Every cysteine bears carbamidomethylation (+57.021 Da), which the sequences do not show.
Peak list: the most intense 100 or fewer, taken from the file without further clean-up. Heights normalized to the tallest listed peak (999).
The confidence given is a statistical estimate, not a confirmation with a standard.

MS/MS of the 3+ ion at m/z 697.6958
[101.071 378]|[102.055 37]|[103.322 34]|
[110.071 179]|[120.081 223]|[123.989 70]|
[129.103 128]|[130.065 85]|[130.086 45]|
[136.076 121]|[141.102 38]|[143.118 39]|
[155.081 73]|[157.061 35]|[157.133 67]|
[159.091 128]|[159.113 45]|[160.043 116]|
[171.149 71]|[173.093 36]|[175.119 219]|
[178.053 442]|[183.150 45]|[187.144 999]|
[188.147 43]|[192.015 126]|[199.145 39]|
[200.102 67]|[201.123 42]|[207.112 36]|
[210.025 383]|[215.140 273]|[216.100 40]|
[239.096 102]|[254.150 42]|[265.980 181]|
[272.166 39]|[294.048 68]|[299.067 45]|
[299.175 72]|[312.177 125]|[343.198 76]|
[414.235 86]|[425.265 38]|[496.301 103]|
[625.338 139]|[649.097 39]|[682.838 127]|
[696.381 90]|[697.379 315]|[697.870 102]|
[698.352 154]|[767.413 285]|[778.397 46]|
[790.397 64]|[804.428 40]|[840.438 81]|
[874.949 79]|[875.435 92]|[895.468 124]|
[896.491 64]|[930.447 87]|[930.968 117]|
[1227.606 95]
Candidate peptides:
1. TLQAVVDHGGFAQAAEALHR [near certain, 99%]
Modifications: none
Chemical formula: C91H143N29O28
Monoisotopic mass: 2090.0657 Da
Error: -0.1 ppm
Matched intensity: 50%
Fragment annotation:
m/z 101.071: imm Q
m/z 102.055: imm E
m/z 110.071: imm H
m/z 120.081: imm F
m/z 171.149: VV-28 internal
m/z 175.119: y1
m/z 187.144: a2
m/z 188.147: a2 M+1
m/z 199.145: VV internal
m/z 200.102: QA internal
m/z 215.140: b2
m/z 312.177: y2
m/z 343.198: b3
m/z 414.235: b4
m/z 425.265: y3
m/z 496.301: y4
m/z 625.338: y5
m/z 682.838: y13^2
m/z 767.413: y7
m/z 874.949: y17^2
m/z 895.468: y8
m/z 930.447: y18-17^2
m/z 1227.606: y12

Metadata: The proteins had been digested by trypsin. These spectra were measured on Orbitrap Fusion. The peak lists were processed by MaxQuant, which moves fragments of known charge to their 1+ m/z.